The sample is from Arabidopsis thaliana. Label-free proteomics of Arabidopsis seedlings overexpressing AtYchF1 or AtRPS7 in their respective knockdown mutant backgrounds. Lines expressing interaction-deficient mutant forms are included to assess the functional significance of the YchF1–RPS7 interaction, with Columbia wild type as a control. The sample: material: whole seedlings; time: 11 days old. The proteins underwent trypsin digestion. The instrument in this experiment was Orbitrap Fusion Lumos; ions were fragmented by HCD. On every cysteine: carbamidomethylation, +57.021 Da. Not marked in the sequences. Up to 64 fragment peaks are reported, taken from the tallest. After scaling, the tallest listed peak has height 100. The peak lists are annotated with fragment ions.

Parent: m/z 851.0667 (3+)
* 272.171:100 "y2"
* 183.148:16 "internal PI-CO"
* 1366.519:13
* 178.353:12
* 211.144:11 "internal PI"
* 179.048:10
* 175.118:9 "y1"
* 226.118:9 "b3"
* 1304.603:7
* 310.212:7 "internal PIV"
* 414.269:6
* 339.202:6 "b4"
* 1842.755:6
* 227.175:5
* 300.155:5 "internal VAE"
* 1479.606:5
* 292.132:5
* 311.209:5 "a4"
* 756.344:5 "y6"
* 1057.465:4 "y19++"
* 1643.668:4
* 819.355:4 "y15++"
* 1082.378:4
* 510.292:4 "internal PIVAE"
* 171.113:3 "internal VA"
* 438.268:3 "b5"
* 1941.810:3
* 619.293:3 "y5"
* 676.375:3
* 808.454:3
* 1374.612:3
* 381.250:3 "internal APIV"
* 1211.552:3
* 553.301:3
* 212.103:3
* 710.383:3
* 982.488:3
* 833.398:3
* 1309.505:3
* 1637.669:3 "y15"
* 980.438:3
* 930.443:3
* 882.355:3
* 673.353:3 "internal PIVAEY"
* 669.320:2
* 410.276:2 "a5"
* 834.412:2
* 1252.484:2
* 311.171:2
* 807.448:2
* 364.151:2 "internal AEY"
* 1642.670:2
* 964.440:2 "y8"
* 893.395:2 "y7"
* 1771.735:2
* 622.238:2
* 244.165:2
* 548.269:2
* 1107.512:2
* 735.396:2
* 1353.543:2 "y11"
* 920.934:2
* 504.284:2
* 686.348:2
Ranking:
1. GAPIVAEYLGGAVNCDAHHMTDPR 0.90
PTMs: only the fixed ones
Precursor mass error: +1.5 ppm
Intensity explained: 59%
Bonds covered: 11 of 23
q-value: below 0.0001
Measured neutral mass: 2550.178 Da
Residues whose order the peaks leave open: G1-P3, A6-L9, G10-V13, N14-D16, M20-D22